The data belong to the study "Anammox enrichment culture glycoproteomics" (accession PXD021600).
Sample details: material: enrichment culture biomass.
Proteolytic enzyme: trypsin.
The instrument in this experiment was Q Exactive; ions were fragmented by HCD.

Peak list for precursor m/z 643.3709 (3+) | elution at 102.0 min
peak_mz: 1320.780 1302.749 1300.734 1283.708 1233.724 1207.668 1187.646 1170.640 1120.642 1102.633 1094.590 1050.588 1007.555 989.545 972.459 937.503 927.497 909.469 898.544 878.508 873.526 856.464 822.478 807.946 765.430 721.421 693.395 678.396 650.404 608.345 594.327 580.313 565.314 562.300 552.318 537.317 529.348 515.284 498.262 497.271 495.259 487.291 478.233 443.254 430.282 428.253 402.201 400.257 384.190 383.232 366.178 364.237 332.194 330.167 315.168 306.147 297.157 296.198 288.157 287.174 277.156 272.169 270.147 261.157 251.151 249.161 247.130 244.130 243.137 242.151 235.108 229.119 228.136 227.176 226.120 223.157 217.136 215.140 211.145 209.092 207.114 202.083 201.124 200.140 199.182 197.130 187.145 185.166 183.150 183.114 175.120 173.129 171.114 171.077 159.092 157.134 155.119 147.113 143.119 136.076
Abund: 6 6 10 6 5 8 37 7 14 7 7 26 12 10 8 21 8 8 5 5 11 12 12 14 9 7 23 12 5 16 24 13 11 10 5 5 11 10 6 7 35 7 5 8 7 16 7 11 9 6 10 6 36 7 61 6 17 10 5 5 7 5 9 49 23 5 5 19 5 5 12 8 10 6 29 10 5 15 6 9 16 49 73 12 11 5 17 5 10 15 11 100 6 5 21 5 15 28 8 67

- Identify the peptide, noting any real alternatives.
  1) LSISNLIHLDTLLYANK | high, 99%

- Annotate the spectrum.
  imm(Y) = 136.076; y1 = 147.113; a2 = 173.129; b2-H2O = 183.114; int(TL-CO) = 187.145; int(TL-H2O) = 197.130; int(LI-CO) = 199.182; int(NL-CO) = 200.140; b2 = 201.124; int(SN) = 202.083; int(YA-CO) = 207.114; int(TL) = 215.140; int(IH-CO) = 223.157; int(LI) = 227.176; int(NL) = 228.136; int(LD) = 229.119; int(YA) = 235.108; y2-NH3 = 244.130; int(LY-CO) = 249.161; int(IH) = 251.151; y2 = 261.157; int(SIS-H2O) = 270.147; int(LY) = 277.156; int(SIS) = 288.157; b3-H2O = 296.198; y3-NH3 = 315.168; int(LDT) = 330.167; y3 = 332.194; int(LIH) = 364.237; int(HLD) = 366.178; b4-H2O = 383.232; int(SISN) = 402.201; int(ISNL) = 428.253; int(LDTL) = 443.254; y4-NH3 = 478.233; a5 = 487.291; y4 = 495.259; b5-H2O = 497.271; b5-NH3 = 498.262; b5 = 515.284; y10++ = 594.327; y5 = 608.345; y6 = 721.421; y14++ = 807.946; y7 = 822.478; b8 = 878.508; y8 = 937.503; y9 = 1050.588; y10 = 1187.646; b11 = 1207.668; y11-NH3 = 1283.708; y11 = 1300.734; b12-H2O = 1302.749

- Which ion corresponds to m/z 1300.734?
  The ion y11 gives the peak at m/z 1300.734; it corresponds to the last 11 residues (IHLDTLLYANK), charge 1+.

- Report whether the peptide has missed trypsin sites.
  It has none.

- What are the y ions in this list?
  y1, y2, y3, y4, y5, y6, y7, y8, y9, y10, y11 and y14.